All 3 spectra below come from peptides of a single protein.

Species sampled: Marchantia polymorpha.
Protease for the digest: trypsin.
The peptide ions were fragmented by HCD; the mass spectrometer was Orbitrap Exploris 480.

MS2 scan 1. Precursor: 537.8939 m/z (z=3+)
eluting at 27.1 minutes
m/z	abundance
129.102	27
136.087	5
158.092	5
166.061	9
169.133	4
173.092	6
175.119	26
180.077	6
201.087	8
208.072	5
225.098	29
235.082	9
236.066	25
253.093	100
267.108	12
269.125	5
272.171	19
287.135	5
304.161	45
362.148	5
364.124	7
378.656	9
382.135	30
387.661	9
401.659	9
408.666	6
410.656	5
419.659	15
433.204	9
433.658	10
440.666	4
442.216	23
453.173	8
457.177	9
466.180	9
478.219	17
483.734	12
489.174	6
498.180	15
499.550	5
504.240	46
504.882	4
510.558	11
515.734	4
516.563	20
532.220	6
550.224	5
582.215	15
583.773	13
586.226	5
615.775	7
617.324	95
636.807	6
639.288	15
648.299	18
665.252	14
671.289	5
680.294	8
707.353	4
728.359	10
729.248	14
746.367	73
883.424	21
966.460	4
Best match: DHEAEM[Oxidation]HELAEER
Confidence: 0.99
Close rivals: none
Peak identities: y1 175.119, y2 304.161, y3 433.204, y4 504.240, y5 617.324, y6 746.367, y7 883.424, y7 2+ 442.216, y8 2+ 515.734, y10 2+ 615.775, y11 2+ 680.294, y12 3+ 499.550, b2 253.093, b3 382.135, b4 453.173, b5 582.215, b6 729.248, b7 2+ 433.658, b8 2+ 498.180, y1-NH3 158.092, y2-NH3 287.135, y6-H2O 728.359, y8-CH4SO 966.460, y8-CH4SO 2+ 483.734, y10-CH4SO 2+ 583.773, y11-CH4SO 2+ 648.299, y11-H2O 2+ 671.289, b2-H2O 235.082, b3-H2O 364.124, b6-CH4SO 665.252, b8-H2O 2+ 489.174, a2 225.098, prec-CH4SO 3+ 516.563, prec-NH3 3+ 532.220, int. EA-CO 173.092, int. EA 201.087, int. HE 267.108

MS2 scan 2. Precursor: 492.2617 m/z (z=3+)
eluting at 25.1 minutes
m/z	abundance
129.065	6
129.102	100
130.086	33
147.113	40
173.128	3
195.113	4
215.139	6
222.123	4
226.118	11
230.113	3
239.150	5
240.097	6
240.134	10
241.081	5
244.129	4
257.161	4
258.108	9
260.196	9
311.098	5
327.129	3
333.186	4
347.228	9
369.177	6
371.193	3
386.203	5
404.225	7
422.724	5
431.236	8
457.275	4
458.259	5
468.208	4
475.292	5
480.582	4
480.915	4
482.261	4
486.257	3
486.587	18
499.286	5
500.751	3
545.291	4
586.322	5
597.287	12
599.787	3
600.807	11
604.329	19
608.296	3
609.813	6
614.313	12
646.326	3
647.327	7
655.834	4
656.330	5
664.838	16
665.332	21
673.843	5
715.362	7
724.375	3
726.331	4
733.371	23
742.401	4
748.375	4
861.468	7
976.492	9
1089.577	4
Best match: KQELDKEEQSLK
Confidence: 0.99
Close rivals: none
Peak identities: y1 147.113, y2 260.196, y3 347.228, y5 604.329, y6 733.371, y7 861.468, y7 2+ 431.236, y8 976.492, y9 1089.577, y9 2+ 545.291, y10 2+ 609.813, y11 2+ 673.843, b2 257.161, b3 386.203, b4 499.286, b5 614.313, b8 2+ 500.751, b10 2+ 608.296, b11 2+ 664.838, y1-H2O 129.102, y1-NH3 130.086, y4-H2O 457.275, y4-NH3 458.259, y5-H2O 586.322, y6-H2O 715.362, y7-NH3 2+ 422.724, y10-H2O 2+ 600.807, y11-NH3 2+ 665.332, b2-H2O 239.150, b2-NH3 240.134, b3-NH3 369.177, b4-NH3 482.261, b5-NH3 597.287, b10-NH3 2+ 599.787, b11-H2O 2+ 655.834, b11-NH3 2+ 656.330, prec-H2O 3+ 486.257, prec-NH3 3+ 486.587, int. QE-CO 230.113, int. QE-H2O 240.097, int. DK 244.129, int. QE 258.108, int. QEL 371.193

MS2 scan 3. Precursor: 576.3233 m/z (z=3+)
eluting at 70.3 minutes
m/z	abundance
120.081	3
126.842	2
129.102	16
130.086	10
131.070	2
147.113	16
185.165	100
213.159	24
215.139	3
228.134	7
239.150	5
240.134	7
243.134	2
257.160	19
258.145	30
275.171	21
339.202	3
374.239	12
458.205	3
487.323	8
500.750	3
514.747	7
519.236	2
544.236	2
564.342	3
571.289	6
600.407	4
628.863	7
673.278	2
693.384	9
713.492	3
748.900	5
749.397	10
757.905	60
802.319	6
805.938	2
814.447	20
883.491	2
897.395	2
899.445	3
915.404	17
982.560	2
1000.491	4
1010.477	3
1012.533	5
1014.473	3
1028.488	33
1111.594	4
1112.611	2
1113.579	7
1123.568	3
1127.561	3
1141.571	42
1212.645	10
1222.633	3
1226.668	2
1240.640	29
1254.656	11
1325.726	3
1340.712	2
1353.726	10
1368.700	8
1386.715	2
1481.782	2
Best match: VIEEEREELLLVQK
Confidence: 0.99
Close rivals: none
Peak identities: y1 147.113, y2 275.171, y3 374.239, y4 487.323, y5 600.407, y6 713.492, y9 2+ 564.342, y10 2+ 628.863, y11 2+ 693.384, y12 2+ 757.905, y13 2+ 814.447, b2 213.159, b8 1014.473, b9 1127.561, b10 1240.640, b11 1353.726, y1-H2O 129.102, y1-NH3 130.086, y2-H2O 257.160, y2-NH3 258.145, y12-H2O 2+ 748.900, y12-NH3 2+ 749.397, y13-NH3 2+ 805.938, b10-H2O 1222.633, a2 185.165, a10 1212.645, a11 1325.726, int. IE-CO 215.139, int. VQ 228.134, int. IE 243.134, int. EEER 544.236

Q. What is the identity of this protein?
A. Uncharacterized protein (AXG93_4751s1330, A0A176VHF4).

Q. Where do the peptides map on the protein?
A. KQELDKEEQSLK (279-290), DHEAEMHELAEER (586-598), VIEEEREELLLVQK (639-652).

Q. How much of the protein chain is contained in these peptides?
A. Covered: 39 of 1469 residues = 3%.